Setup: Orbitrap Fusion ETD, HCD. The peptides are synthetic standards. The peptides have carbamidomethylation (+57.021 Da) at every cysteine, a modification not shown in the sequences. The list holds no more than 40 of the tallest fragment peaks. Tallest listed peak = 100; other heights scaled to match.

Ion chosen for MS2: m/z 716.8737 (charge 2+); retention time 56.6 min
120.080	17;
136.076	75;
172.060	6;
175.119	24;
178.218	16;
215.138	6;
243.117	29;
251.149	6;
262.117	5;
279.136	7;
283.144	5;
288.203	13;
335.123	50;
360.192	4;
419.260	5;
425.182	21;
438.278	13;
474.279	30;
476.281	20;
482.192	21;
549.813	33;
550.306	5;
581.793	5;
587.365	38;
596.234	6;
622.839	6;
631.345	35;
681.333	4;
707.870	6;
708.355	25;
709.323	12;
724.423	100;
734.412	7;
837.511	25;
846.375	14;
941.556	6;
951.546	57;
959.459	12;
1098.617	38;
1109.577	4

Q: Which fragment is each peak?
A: imm(F) 120.080 | imm(Y) 136.076 | b1 172.060 | y1 175.119 | int(IH) 251.149 | int(FN) 262.117 | y2 288.203 | b2 335.123 | y6^2+ 419.260 | int(YFN) 425.182 | y3 474.279 | y7^2+ 476.281 | b3 482.192 | y8^2+ 549.813 | int(IHLW) 550.306 | y4 587.365 | b4 596.234 | y9-NH3^2+ 622.839 | y9^2+ 631.345 | a5 681.333 | prec-H2O^2+ 707.870 | prec-NH3^2+ 708.355 | b5 709.323 | y5 724.423 | y6 837.511 | b6 846.375 | y7 951.546 | b7 959.459 | y8 1098.617

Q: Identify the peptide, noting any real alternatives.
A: [+42.0106]-EYFNIHLWLR
Chance of being right: 0.90

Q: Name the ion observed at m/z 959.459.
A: What appears at m/z 959.459 is b7, namely the first 7 residues (EYFNIHL), charge 1+.

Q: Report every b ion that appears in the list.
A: b1, b2, b3, b4, b5, b6 and b7.

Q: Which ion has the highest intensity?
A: Peak at m/z 724.423, assigned y5: the last 5 residues (HLWLR), charge 1+.